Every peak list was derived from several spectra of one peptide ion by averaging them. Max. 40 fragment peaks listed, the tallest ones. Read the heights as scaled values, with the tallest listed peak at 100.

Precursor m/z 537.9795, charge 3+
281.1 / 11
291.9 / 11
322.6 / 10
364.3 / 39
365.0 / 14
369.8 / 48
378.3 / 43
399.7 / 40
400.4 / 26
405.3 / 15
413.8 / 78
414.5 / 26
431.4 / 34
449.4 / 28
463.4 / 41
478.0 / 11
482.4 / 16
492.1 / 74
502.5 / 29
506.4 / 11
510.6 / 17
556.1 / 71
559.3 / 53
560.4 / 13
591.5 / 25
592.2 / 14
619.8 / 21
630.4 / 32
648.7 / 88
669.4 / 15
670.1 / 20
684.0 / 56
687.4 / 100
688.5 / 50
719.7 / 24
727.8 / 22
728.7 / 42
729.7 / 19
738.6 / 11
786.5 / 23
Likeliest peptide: [+229.1629]-RLQQAVGAGAGGAAR
Confidence in the match: 99%
Competing matches: nothing close
Mods: a TMT 6/10/11-plex tag on the N-terminus; Formula: C64[13C]4H119N24[15N]O20; Bond coverage: 11 of 14; Residues the ladder does not order: R1-Q4
Labelled peaks:
281.1 / 11 n/a
291.9 / 11 n/a
322.6 / 10 n/a
364.3 / 39 n/a
365.0 / 14 n/a
369.8 / 48 n/a
378.3 / 43 b4²⁺
399.7 / 40 n/a
400.4 / 26 n/a
405.3 / 15 n/a
413.8 / 78 b5²⁺
414.5 / 26 n/a
431.4 / 34 y5
449.4 / 28 n/a
463.4 / 41 b6²⁺
478.0 / 11 n/a
482.4 / 16 n/a
492.1 / 74 b7²⁺
502.5 / 29 n/a
506.4 / 11 n/a
510.6 / 17 n/a
556.1 / 71 b9²⁺
559.3 / 53 y7
560.4 / 13 y7 M+1
591.5 / 25 b10²⁺
592.2 / 14 n/a
619.8 / 21 b11²⁺
630.4 / 32 y8
648.7 / 88 b12²⁺
669.4 / 15 n/a
670.1 / 20 n/a
684.0 / 56 b13²⁺
687.4 / 100 y9
688.5 / 50 y9 M+1
719.7 / 24 b14²⁺
727.8 / 22 n/a
728.7 / 42 n/a
729.7 / 19 n/a
738.6 / 11 n/a
786.5 / 23 y10

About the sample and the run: The sample analysed here came from Zea mays. How were the ions fragmented? By CID. Fragments were measured at unit resolution, so match them within 0.5 m/z.